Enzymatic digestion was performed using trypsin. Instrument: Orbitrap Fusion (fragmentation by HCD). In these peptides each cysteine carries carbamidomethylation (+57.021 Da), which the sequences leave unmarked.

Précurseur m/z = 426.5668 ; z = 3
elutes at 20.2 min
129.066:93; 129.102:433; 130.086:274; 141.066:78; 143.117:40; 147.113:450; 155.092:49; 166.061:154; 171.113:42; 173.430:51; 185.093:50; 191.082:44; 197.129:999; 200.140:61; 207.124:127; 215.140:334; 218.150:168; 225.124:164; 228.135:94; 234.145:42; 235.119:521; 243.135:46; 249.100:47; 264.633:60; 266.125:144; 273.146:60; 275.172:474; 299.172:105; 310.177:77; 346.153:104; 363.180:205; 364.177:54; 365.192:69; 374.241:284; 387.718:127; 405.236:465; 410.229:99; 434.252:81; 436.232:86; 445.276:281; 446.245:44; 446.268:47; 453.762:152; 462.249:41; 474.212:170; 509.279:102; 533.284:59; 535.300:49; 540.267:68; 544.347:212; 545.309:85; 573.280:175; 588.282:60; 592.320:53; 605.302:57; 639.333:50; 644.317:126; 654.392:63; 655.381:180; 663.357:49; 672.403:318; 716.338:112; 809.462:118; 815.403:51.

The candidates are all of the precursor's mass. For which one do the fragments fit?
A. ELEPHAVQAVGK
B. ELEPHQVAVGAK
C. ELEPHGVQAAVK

B, peptide ELEPHQVAVGAK.

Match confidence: almost certain, 99%
Peak assignments: [(147.11, "y1"), (218.15, "y2"), (275.17, "y3"), (374.24, "y4"), (445.28, "y5"), (544.35, "y6"), (672.40, "y7"), (809.46, "y8"), (405.24, "y8++"), (453.76, "y9++"), (243.14, "b2"), (129.10, "y1-H2O"), (130.09, "y1-NH3"), (200.14, "y2-H2O"), (655.38, "y7-NH3"), (509.28, "y10-H2O++"), (225.12, "b2-H2O"), (588.28, "b5-H2O"), (716.34, "b6-H2O"), (815.40, "b7-H2O"), (215.14, "a2"), (129.07, "internal GA"), (143.12, "internal VA-CO"), (171.11, "internal VA"), (207.12, "internal PH-CO"), (228.14, "internal QV"), (235.12, "internal PH"), (266.13, "internal HQ"), (299.17, "internal QVA"), (363.18, "internal PHQ"), (365.19, "internal HQV"), (436.23, "internal HQVA"), (462.25, "internal PHQV"), (533.28, "internal PHQVA")]